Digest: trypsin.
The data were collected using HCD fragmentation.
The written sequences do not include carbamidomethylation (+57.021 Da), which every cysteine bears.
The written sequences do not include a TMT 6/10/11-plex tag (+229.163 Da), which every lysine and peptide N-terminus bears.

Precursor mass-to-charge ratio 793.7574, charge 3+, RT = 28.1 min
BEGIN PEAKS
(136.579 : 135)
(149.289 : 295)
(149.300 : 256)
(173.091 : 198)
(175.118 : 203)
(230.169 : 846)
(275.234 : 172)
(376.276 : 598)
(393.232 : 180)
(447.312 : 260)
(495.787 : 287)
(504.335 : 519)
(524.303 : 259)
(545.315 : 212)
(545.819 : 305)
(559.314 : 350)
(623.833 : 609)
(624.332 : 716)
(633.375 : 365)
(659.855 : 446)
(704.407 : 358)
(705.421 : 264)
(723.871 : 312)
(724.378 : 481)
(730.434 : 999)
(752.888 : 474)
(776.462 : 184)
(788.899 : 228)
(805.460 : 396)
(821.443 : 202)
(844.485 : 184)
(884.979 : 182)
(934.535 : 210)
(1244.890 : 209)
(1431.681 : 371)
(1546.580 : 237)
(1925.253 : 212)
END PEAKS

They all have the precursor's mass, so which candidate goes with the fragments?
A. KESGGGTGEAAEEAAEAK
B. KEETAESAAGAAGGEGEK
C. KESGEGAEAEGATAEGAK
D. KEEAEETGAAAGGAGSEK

Candidate C.

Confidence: firm
Ion assignments:
230.169,cleaved tag
376.276,y1
447.312,y2
504.335,y3
559.314,b7²⁺
623.833,b8²⁺
624.332,b8²⁺ iso1
633.375,y4
704.407,y5
723.871,b10²⁺
724.378,b10²⁺ iso1
788.899,y15²⁺
805.460,y6